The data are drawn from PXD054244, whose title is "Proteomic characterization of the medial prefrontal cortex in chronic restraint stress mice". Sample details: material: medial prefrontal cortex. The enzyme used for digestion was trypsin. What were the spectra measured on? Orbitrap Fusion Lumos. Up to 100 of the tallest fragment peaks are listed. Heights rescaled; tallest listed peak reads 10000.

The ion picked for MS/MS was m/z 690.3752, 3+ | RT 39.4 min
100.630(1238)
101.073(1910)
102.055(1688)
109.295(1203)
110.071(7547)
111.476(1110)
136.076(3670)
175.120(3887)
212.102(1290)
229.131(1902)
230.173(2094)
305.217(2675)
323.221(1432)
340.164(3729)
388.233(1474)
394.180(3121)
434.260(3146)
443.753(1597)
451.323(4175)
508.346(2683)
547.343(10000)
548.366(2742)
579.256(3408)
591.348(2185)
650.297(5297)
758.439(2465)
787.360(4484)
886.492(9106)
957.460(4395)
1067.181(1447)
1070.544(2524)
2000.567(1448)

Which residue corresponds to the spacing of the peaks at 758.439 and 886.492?
Observed difference: 128.053. Matching residue: glutamine (Q). Residue mass: 128.059.

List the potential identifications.
(+304.21)-ELPGGQLLAVHAGSMER, very likely

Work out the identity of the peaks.
101.073 is Imm-Q; 102.055 is Imm-E; 110.071 is Imm-H; 175.120 is y1; 212.102 is PGG internal; 305.217 is tag ion; 340.164 is PGGQ internal; 394.180 is y7^2+; 434.260 is b1; 547.343 is b2; 579.256 is y5; 650.297 is y6; 758.439 is b5; 787.360 is y7; 886.492 is b6; 957.460 is y9; 1070.544 is y10

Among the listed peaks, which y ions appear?
y1, y5, y6, y7, y9 and y10.

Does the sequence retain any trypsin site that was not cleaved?
It has none.

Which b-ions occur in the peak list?
b1, b2, b5 and b6.

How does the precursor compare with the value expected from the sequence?
Calculated m/z 690.3759 implies an error of -1.1 ppm.